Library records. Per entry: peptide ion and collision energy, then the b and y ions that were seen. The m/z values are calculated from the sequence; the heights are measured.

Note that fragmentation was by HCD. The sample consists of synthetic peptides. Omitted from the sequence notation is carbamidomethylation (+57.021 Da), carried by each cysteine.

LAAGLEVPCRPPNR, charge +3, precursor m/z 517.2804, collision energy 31
175.119 -> 0.04 y1
185.128 -> 0.20 b2
256.166 -> 0.03 b3
313.187 -> 0.02 b4
426.271 -> 0.01 b5
448.730 -> 0.12 y7++
483.267 -> 0.05 y4
498.264 -> 0.17 y8++
562.785 -> 0.18 y9++
582.813 -> 0.01 b11++
619.327 -> 0.09 y10++
647.838 -> 0.40 y11++
683.356 -> 1.00 y12++
718.875 -> 0.39 y13++
896.452 -> 0.02 y7

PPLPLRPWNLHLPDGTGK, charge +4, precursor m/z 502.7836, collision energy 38
147.113 -> 0.13 y1
195.113 -> 0.05 b2
204.134 -> 0.23 y2
287.645 -> 0.18 y6++
305.182 -> 0.09 y3
308.197 -> 0.12 b3
337.721 -> 0.01 b6++
344.187 -> 0.11 y7++
362.203 -> 0.43 y4
386.247 -> 0.01 b7++
405.250 -> 0.01 b4
477.230 -> 0.25 y5
479.287 -> 0.02 b8++
536.309 -> 0.50 b9++
567.646 -> 0.03 y15+++
574.283 -> 1.00 y6
592.851 -> 0.26 b10++
661.380 -> 0.10 b11++
674.435 -> 0.04 b6
687.367 -> 0.17 y7
824.426 -> 0.04 y8
850.965 -> 0.15 y15++
907.507 -> 0.01 y16++
1071.610 -> 0.14 b9
1184.694 -> 0.11 b10

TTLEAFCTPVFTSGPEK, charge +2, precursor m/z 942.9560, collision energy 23
147.113 -> 0.03 y1
203.103 -> 0.10 b2
316.187 -> 0.08 b3
373.208 -> 0.05 y3
430.230 -> 0.12 y4
445.229 -> 0.32 b4
481.253 -> 0.02 y9++
516.266 -> 0.36 b5
517.262 -> 0.22 y5
611.792 -> 0.02 y11++
618.309 -> 0.23 y6
663.335 -> 0.27 b6
685.326 -> 0.03 y12++
720.845 -> 0.04 y13++
765.378 -> 0.19 y7
785.366 -> 0.08 y14++
823.365 -> 0.15 b7
841.908 -> 0.21 y15++
864.446 -> 0.02 y8
892.432 -> 0.02 y16++
924.413 -> 0.17 b8
961.499 -> 1.00 y9
1062.547 -> 0.56 y10
1120.534 -> 0.05 b10
1222.577 -> 0.84 y11
1267.603 -> 0.04 b11
1368.650 -> 0.03 b12
1369.646 -> 0.73 y12
1440.683 -> 0.41 y13
1569.725 -> 0.13 y14
1682.809 -> 0.02 y15
1738.799 -> 0.01 b16

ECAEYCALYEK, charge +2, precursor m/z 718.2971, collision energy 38
147.113 -> 0.80 y1
276.155 -> 0.33 y2
290.081 -> 0.38 b2
361.118 -> 0.22 b3
439.219 -> 1.00 y3
552.303 -> 0.26 y4
623.340 -> 0.43 y5
783.371 -> 0.49 y6
946.434 -> 0.32 y7
1146.514 -> 0.18 y9

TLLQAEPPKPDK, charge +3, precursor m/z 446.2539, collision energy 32
147.113 -> 0.25 y1
215.139 -> 0.69 b2
262.140 -> 0.03 y2
292.674 -> 0.02 y5++
328.223 -> 0.03 b3
341.200 -> 0.50 y6++
359.193 -> 0.36 y3
441.240 -> 0.07 y8++
505.269 -> 0.14 y9++
561.811 -> 0.15 y10++
584.340 -> 0.17 y5
618.353 -> 0.03 y11++
681.393 -> 1.00 y6
810.436 -> 0.10 y7
881.473 -> 0.38 y8

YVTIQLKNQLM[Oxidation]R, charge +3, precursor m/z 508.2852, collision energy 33
175.119 -> 0.15 y1
263.139 -> 0.35 b2
322.154 -> 0.09 y2
364.187 -> 0.07 b3
403.221 -> 0.11 y6++
435.238 -> 0.09 y3
459.763 -> 0.10 y7++
523.792 -> 0.32 y8++
563.297 -> 0.12 y4
580.334 -> 0.22 y9++
630.858 -> 1.00 y10++
677.340 -> 0.45 y5
680.392 -> 0.21 y11++
805.435 -> 0.37 y6
918.519 -> 0.31 y7
1046.578 -> 0.23 y8
1159.662 -> 0.01 y9

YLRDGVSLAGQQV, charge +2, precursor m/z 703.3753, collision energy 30
118.086 -> 0.04 y1
246.145 -> 0.46 y2
277.155 -> 0.03 b2
374.203 -> 0.03 y3
431.225 -> 0.07 y4
433.256 -> 0.08 b3
452.748 -> 0.09 b8++
488.267 -> 0.14 b9++
502.262 -> 0.09 y5
516.777 -> 0.06 b10++
548.283 -> 0.06 b4
580.807 -> 0.14 b11++
605.304 -> 0.04 b5
615.346 -> 0.03 y6
644.836 -> 0.21 b12++
702.378 -> 0.03 y7
704.373 -> 0.33 b6
791.405 -> 0.23 b7
858.468 -> 0.02 y9
904.489 -> 0.63 b8
975.526 -> 1.00 b9
1032.547 -> 0.41 b10
1129.596 -> 0.06 y11
1160.606 -> 0.71 b11
1288.664 -> 0.03 b12

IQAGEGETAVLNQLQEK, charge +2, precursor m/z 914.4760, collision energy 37
147.113 -> 0.06 y1
242.150 -> 1.00 b2
276.155 -> 0.13 y2
313.187 -> 0.17 b3
370.208 -> 0.07 b4
404.214 -> 0.22 y3
517.298 -> 0.33 y4
645.357 -> 0.16 y5
759.400 -> 0.36 y6
786.363 -> 0.01 b8
872.484 -> 0.43 y7
956.468 -> 0.02 b10
971.552 -> 0.20 y8
1042.589 -> 0.14 y9
1143.637 -> 0.16 y10
1272.679 -> 0.03 y11
1311.654 -> 0.02 b13
1329.701 -> 0.09 y12
1458.743 -> 0.02 y13
1515.765 -> 0.04 y14
1586.802 -> 0.05 y15

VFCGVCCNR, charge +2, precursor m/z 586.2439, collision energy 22
175.119 -> 0.02 y1
247.144 -> 0.25 b2
289.162 -> 0.02 y2
407.175 -> 0.20 b3
449.193 -> 0.06 y3
463.175 -> 1.00 y7++
464.196 -> 0.07 b4
536.710 -> 0.37 y8++
563.265 -> 0.11 b5
609.223 -> 0.36 y4
708.292 -> 0.09 y5
723.295 -> 0.01 b6
765.313 -> 0.47 y6
925.344 -> 0.66 y7
1072.412 -> 0.03 y8

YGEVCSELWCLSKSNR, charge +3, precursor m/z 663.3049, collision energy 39
175.119 -> 0.43 y1
221.092 -> 0.73 b2
289.162 -> 0.10 y2
350.135 -> 0.49 b3
376.194 -> 0.30 y3
432.721 -> 0.12 y7++
449.203 -> 0.06 b4
504.289 -> 0.22 y4
525.761 -> 0.13 y8++
582.303 -> 0.08 y9++
591.321 -> 0.74 y5
690.340 -> 0.12 y11++
704.405 -> 0.54 y6
770.356 -> 0.09 y12++
864.436 -> 1.00 y7
1050.515 -> 0.86 y8
1163.599 -> 0.30 y9
1292.642 -> 0.11 y10
1379.674 -> 0.22 y11
1539.704 -> 0.05 y12

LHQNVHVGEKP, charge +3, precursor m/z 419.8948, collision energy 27
116.071 -> 1.00 y1
244.166 -> 0.08 y2
251.150 -> 0.69 b2
265.153 -> 0.01 y5++
333.682 -> 0.05 y6++
365.193 -> 0.24 b6++
379.209 -> 0.08 b3
383.216 -> 0.02 y7++
414.727 -> 0.04 b7++
430.230 -> 0.18 y4
440.238 -> 0.04 y8++
443.238 -> 0.05 b8++
493.252 -> 0.10 b4
504.267 -> 0.13 y9++
507.759 -> 0.14 b9++
529.298 -> 0.18 y5
571.807 -> 0.16 b10++
572.797 -> 0.17 y10++
592.320 -> 0.23 b5
666.357 -> 0.07 y6
729.379 -> 0.10 b6
828.448 -> 0.04 b7
879.468 -> 0.02 y8
885.469 -> 0.02 b8
1007.527 -> 0.01 y9
1014.512 -> 0.03 b9